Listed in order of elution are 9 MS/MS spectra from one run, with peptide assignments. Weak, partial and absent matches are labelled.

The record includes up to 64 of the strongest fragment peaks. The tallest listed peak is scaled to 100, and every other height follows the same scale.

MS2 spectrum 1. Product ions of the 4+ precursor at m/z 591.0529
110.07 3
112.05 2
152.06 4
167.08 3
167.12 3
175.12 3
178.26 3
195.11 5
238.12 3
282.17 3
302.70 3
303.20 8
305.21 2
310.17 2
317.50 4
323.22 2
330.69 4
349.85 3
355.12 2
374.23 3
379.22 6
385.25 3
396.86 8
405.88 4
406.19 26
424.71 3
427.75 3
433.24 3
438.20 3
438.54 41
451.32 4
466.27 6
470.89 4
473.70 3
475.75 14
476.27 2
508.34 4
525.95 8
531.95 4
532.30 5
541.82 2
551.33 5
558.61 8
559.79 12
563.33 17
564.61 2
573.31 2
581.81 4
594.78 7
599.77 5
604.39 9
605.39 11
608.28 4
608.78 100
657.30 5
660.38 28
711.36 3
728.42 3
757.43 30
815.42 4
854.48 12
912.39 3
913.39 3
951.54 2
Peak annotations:
167.12 int. PP-CO
175.12 y1
195.11 int. PP
282.17 y5²⁺
305.21 cleaved tag
330.69 y6²⁺
379.22 y7²⁺
406.19 b7³⁺
427.75 y8²⁺
438.54 b8³⁺
466.27 y4
470.89 b9³⁺
475.75 b5-H3PO4²⁺
476.27 y9²⁺
559.79 b7-H3PO4²⁺
563.33 y5
599.77 b7-H2O²⁺
608.78 b7²⁺
657.30 b8²⁺
660.38 y6
757.43 y7
854.48 y8
951.54 y9
Hits:
1. [+304.2071]-RRS[+79.9663]PS[+79.9663]PAPPPPPPPPPPR, probability 95%
Modified residues: a TMTpro tag on the N-terminus, phosphorylation on S3 and phosphorylation on S5
Theoretical neutral mass: 2360.1880 Da
Bonds covered: 9 of 17
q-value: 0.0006
Order taken from the database: R1-A7

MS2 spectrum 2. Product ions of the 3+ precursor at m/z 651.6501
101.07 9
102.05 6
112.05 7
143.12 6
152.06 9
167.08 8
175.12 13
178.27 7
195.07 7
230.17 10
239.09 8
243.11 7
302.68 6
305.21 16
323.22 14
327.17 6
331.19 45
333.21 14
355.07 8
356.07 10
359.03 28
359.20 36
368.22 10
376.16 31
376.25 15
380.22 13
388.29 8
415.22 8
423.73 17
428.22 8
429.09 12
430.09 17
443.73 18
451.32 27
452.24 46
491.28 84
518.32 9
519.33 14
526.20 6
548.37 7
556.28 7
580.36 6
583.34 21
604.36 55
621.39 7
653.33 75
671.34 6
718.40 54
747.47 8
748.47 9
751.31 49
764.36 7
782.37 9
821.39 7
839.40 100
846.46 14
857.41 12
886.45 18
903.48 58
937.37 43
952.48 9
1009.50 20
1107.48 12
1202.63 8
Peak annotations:
101.07 immonium Q
102.05 immonium E
175.12 y1
243.11 int. NQ
305.21 cleaved tag
327.17 y6-H3PO4²⁺
359.20 y3
376.16 y6²⁺
376.25 b1
428.22 y4-H3PO4
491.28 b2
526.20 y4
556.28 y5-H3PO4
604.36 b3
653.33 y6-H3PO4
718.40 b4
751.31 y6
782.37 y7-H3PO4
839.40 y8-H3PO4
846.46 b5
886.45 b6-NH3
903.48 b6
937.37 y8
952.48 y9-H3PO4
1009.50 y10-H3PO4
1107.48 y10
1202.63 b9
Hits:
1. [+304.2071]-ADLNQGIGEPQS[+79.9663]PSR, probability 98%
Modified residues: a TMTpro tag on the N-terminus and phosphorylation on S12
Theoretical neutral mass: 1951.9325 Da
Bonds covered: 11 of 14
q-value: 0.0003
Order taken from the database: G8-E9, P10-Q11, P13-S14

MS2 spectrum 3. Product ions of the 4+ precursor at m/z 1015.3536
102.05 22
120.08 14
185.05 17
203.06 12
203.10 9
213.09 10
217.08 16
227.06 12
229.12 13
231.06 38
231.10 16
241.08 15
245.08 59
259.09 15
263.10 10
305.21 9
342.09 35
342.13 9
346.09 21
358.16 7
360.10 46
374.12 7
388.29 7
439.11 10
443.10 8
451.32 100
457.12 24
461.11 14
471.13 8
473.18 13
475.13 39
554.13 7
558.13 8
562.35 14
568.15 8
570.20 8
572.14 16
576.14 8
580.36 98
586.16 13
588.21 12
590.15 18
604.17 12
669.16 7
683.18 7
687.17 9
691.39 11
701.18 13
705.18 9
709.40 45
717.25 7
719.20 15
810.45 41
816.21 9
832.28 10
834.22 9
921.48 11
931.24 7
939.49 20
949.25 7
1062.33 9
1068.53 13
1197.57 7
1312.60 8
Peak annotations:
102.05 immonium E
120.08 immonium F
203.06 int. DD-CO
203.10 int. ET-CO
213.09 int. ET-H2O
217.08 int. DE-CO
227.06 int. DE-H2O
229.12 b2
231.06 int. DD
231.10 int. ET
241.08 int. EE-H2O
245.08 int. DE
259.09 int. EE
263.10 int. DF
305.21 cleaved tag
342.09 int. DED-H2O
346.09 int. DDD
358.16 b3
360.10 int. DED
374.12 int. DEE
451.32 y1
461.11 int. DDDD
473.18 b4
475.13 int. DEDD
562.35 y2-H2O
570.20 b5-H2O
580.36 y2
588.21 b5
691.39 y3-H2O
709.40 y3
717.25 b6
810.45 y4
832.28 b7
921.48 y5-H2O
939.49 y5
1062.33 b9
1068.53 y6
1197.57 y7
1312.60 y8
Hits:
1. LDEDDEDDDEDDEDDEDDDDDDFDEEETEEK[+304.2071], probability 99%
Modified residues: a TMTpro tag on K31
Theoretical neutral mass: 4057.3968 Da
Bonds covered: 15 of 30
Order taken from the database: L1-D2, E10-F23

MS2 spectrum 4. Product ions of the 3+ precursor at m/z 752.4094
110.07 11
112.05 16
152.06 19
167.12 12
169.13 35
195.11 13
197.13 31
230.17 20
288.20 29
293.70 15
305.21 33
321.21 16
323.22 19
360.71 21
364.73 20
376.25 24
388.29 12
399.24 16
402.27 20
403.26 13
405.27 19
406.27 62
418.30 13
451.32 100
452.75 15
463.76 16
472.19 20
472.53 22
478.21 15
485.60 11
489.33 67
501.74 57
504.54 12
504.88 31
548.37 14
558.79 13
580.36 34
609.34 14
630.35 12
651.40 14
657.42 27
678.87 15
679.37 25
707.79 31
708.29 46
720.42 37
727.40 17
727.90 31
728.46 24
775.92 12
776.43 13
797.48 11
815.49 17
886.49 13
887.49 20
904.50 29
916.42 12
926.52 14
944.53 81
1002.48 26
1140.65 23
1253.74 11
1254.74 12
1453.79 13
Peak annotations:
169.13 int. PV-CO
197.13 int. PV
305.21 cleaved tag
360.71 y4-H3PO4²⁺
376.25 b1
451.32 y1
452.75 y6-H3PO4²⁺
489.33 b2
501.74 y6²⁺
580.36 y2
651.40 y3
657.42 b4
720.42 y4-H3PO4
728.46 b5
797.48 b6-H2O
815.49 b6
904.50 y6-H3PO4
926.52 b7-H2O
944.53 b7
1002.48 y6
1140.65 b9
1253.74 b10
1254.74 b10 13C
Hits:
1. [+304.2071]-ALPAASEPVIPSS[+79.9663]AEK[+304.2071], probability 90%
2. [+304.2071]-ALPAASEPVIPS[+79.9663]SAEK[+304.2071], probability 5%
Too few site-determining ions to place the modification firmly.
Modified residues: a TMTpro tag on the N-terminus, phosphorylation on S13 and a TMTpro tag on K16
Theoretical neutral mass: 2254.2107 Da
Bonds covered: 11 of 15
Termini: one end was not made by the enzyme
Order taken from the database: P3-A4, P8-V9, P11-S13

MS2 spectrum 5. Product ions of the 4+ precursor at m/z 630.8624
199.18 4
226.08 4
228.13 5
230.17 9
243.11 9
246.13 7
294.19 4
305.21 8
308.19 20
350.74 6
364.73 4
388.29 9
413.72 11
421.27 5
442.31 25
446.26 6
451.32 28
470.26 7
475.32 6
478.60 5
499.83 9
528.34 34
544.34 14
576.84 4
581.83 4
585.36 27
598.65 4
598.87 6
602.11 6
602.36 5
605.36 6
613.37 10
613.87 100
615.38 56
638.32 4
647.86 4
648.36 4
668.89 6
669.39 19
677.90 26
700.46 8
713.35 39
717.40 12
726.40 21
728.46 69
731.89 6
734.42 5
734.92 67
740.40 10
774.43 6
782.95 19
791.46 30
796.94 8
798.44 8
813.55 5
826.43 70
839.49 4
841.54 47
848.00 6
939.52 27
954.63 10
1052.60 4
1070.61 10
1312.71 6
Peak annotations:
228.13 int. LN
243.11 int. NQ
305.21 cleaved tag
442.31 y2²⁺
451.32 y1
475.32 b2
499.83 y3²⁺
528.34 y4²⁺
544.34 b3-H3PO4
576.84 y5-NH3²⁺
585.36 y5²⁺
605.36 y6-NH3²⁺
613.87 y6²⁺
615.38 b4-H3PO4
668.89 y7-H2O²⁺
669.39 y7-NH3²⁺
677.90 y7²⁺
713.35 b4
726.40 y8-NH3²⁺
728.46 b5-H3PO4
734.92 y8²⁺
782.95 y9-NH3²⁺
791.46 y9²⁺
798.44 a5
826.43 b5
839.49 y10-NH3²⁺
841.54 b6-H3PO4
848.00 y10²⁺
939.52 b6
954.63 b7-H3PO4
1052.60 b7
Hits:
1. [+304.2071]-GIS[+79.9663]ALLLNQGNGDK[+304.2071]K[+304.2071], probability 99%
Modified residues: a TMTpro tag on the N-terminus, phosphorylation on S3, a TMTpro tag on K14 and a TMTpro tag on K15
Theoretical neutral mass: 2519.4294 Da
Bonds covered: 12 of 14
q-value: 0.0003
Order taken from the database: G1-I2, S3-A4

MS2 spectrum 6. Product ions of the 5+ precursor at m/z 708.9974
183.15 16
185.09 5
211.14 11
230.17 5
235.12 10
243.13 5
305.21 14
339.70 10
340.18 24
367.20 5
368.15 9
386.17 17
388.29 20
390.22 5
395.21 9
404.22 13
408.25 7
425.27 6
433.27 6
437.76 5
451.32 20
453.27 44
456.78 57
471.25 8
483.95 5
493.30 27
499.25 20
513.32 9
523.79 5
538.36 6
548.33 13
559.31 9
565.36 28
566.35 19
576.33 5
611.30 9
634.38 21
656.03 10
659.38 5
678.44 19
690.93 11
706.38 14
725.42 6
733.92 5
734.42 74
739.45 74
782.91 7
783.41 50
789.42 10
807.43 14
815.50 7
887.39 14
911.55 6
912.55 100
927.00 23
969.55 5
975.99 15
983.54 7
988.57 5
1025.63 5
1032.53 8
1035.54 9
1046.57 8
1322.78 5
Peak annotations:
183.15 int. IP-CO
185.09 int. PS
211.14 int. IP
235.12 int. PH
243.13 int. IE
305.21 cleaved tag
340.18 int. PIE
386.17 int. PSSN
408.25 y4²⁺
433.27 b1
451.32 y1
453.27 int. IPIE
456.78 y5²⁺
493.30 y10³⁺
499.25 int. PSSNI
513.32 y6²⁺
548.33 y2-NH3
559.31 b3-H3PO4
565.36 y2
566.35 int. PIELI
634.38 y8²⁺
659.38 y15³⁺
678.44 y3
690.93 y9²⁺
706.38 b4-H3PO4
734.42 b8-H3PO4²⁺
739.45 y10²⁺
783.41 b8²⁺
807.43 b5-H3PO4
815.50 y4
887.39 b5-H2O
912.55 y5
927.00 b12-H3PO4²⁺
975.99 b12²⁺
983.54 b13-H3PO4²⁺
988.57 y15²⁺
1025.63 y6
1032.53 b13²⁺
1035.54 b7-H3PO4
Hits:
1. [+304.2071]-QGS[+79.9663]FTIDK[+304.2071]PSSNIPIELIPHINK[+304.2071], probability 95%
Modified residues: a TMTpro tag on the N-terminus, phosphorylation on S3, a TMTpro tag on K8 and a TMTpro tag on K23
Theoretical neutral mass: 3539.9575 Da
Bonds covered: 12 of 22
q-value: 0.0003
Order taken from the database: G2-K8, P9-N12, E16-L17

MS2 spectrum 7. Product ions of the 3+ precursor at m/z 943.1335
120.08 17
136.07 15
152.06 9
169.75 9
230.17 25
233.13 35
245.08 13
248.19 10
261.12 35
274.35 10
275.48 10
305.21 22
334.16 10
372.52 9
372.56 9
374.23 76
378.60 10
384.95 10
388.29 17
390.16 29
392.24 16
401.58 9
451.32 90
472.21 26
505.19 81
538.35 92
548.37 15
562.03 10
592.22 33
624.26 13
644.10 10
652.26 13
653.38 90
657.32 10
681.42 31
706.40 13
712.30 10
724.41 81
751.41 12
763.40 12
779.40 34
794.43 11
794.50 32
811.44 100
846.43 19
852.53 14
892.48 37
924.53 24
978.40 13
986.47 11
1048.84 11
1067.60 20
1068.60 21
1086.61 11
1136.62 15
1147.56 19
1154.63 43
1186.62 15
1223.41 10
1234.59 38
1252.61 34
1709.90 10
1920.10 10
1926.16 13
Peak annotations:
120.08 immonium F
136.07 immonium Y
233.13 int. PY-CO
245.08 int. ED
261.12 int. PY
305.21 cleaved tag
390.16 int. PYE
451.32 y1
472.21 b1
505.19 int. PYED
538.35 y2
652.26 int. PYEDF
653.38 y3
681.42 b4-H3PO4
706.40 y4-H2O
724.41 y4
751.41 a4
779.40 b4
794.50 b5-H3PO4
811.44 y5
892.48 b5
924.53 y6
1067.60 b8-H3PO4
1068.60 b8-H3PO4 13C
1147.56 b8-H2O
1154.63 b9-H3PO4
1186.62 y8
1234.59 b9-H2O
1252.61 b9
Hits:
1. [+304.2071]-S[+79.9663]PPLLGSESPYEDFLSADSK[+304.2071], probability 98%
Modified residues: a TMTpro tag on the N-terminus, phosphorylation on S1 and a TMTpro tag on K20
Theoretical neutral mass: 2826.3862 Da
Bonds covered: 11 of 19
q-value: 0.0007
Order taken from the database: P2-L4, G6-S9, P10-E12, D13-F14

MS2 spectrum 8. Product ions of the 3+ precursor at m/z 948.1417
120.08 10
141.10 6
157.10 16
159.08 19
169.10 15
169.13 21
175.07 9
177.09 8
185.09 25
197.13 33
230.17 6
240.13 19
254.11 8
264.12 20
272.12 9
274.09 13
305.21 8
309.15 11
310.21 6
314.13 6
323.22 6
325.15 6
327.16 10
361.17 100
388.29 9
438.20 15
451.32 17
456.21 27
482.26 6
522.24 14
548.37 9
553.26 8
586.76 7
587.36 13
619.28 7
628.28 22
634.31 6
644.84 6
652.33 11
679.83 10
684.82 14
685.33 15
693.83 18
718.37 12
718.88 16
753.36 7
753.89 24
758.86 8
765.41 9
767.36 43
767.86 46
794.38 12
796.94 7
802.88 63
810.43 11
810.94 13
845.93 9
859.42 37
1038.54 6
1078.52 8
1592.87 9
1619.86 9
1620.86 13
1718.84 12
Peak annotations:
120.08 immonium F
141.10 int. PA-CO
157.10 int. PS-CO
159.08 y2-H2O
169.10 int. PA
169.13 int. PV-CO
175.07 int. SS
177.09 y2
185.09 int. PS
197.13 int. PV
240.13 int. PAA
254.11 int. PSS-H2O
264.12 y3
272.12 int. PSS
305.21 cleaved tag
310.21 int. PVI
314.13 int. SEP
327.16 int. PAAS
361.17 y4
456.21 int. PAASE
522.24 b7²⁺
553.26 int. PAASEP
586.76 b8²⁺
587.36 b3-H3PO4
628.28 b9-H2O²⁺
644.84 b10-H3PO4²⁺
684.82 b10-H2O²⁺
685.33 b3
693.83 b10²⁺
718.37 b11-H3PO4²⁺
718.88 b11-H3PO4²⁺ 13C
753.89 b12-H3PO4²⁺
767.36 b11²⁺
767.86 b11²⁺ 13C
802.88 b12²⁺
810.43 b13-H3PO4²⁺
810.94 b13-H3PO4²⁺ 13C
859.42 b13²⁺
1078.52 b18-NH3²⁺
1619.86 b13-H3PO4
1620.86 b13-H3PO4 13C
Hits:
1. [+304.2071]-RGS[+79.9663]GSVDETLFALPAASEPVIPSSA, probability 40%
2. [+304.2071]-RGSGS[+79.9663]VDETLFALPAASEPVIPSSA, probability 40%
3. [+304.2071]-RGSGSVDET[+79.9663]LFALPAASEPVIPSSA, probability 10%
Too few site-determining ions to place the modification firmly.

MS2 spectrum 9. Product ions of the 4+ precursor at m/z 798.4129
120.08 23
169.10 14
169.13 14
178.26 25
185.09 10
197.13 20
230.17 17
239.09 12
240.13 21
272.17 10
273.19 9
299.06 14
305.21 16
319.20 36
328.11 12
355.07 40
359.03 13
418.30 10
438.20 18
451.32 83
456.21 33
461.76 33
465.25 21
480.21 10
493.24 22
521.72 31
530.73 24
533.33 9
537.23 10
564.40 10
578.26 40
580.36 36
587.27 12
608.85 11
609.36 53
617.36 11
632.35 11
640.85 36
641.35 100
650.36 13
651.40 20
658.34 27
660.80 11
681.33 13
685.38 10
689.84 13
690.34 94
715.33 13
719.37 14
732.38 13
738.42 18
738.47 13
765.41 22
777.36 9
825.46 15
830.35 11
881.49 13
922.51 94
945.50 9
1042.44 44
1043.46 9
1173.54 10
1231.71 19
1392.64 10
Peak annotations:
120.08 immonium F
240.13 int. PAA
305.21 cleaved tag
451.32 y1
456.21 int. PAASE
461.76 y6²⁺
580.36 y2
617.36 b4-H3PO4
651.40 y3
715.33 b4
732.38 b5-H3PO4
738.42 y4
825.46 y5
830.35 b5
922.51 y6
1042.44 b7-H2O
1173.54 b8
1231.71 y9
Hits:
1. [+304.2071]-SGS[+79.9663]VDETLFALPAASEPVIPSSAEK[+304.2071], probability 70%
2. [+304.2071]-S[+79.9663]GSVDETLFALPAASEPVIPSSAEK[+304.2071], probability 20%
Too few site-determining ions to place the modification firmly.

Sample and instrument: Phosphoproteomics runs (pSer/pThr/pTyr) of TMT-labelled multiplexed samples, acquired in several TMT batches, each fractionated before LC-MS. Experimental condition: fraction: 1. Proteolysis: trypsin. Fragmentation was done with HCD.